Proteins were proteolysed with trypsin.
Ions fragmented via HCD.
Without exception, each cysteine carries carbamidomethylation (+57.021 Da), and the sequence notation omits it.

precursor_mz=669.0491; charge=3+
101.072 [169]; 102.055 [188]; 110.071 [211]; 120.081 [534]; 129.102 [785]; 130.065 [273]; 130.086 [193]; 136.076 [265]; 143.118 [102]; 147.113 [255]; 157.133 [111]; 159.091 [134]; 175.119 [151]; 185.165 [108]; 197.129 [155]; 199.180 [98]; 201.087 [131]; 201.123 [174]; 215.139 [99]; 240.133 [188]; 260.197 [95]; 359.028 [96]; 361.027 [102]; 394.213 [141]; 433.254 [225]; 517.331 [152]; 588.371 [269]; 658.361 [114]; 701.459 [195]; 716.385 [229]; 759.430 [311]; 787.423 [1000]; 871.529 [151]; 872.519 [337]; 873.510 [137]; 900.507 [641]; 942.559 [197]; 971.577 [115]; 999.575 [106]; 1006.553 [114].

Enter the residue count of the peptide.
Its length is 18 residues.

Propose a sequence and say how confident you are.
* RYLPWALVASM[+15.9949]LAGSLLK	near certain, 99%

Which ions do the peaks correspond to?
147.113 y1+, 260.197 y2+, 517.331 y5+, 588.371 y6+, 701.459 y7+, 1006.553 y10+, 433.254 b3+, 716.385 b5+, 787.423 b6+, 394.213 b6++, 900.507 b7+, 999.575 b8+, 129.102 y1-H2O+, 130.086 y1-NH3+, 871.529 y9-CH4SO+, 942.559 y10-CH4SO+, 759.430 a6+, 971.577 a8+, 201.123 internal-SL, 136.076 imm. Y, 159.091 imm. W

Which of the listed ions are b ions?
b3, b5, b6, b7 and b8.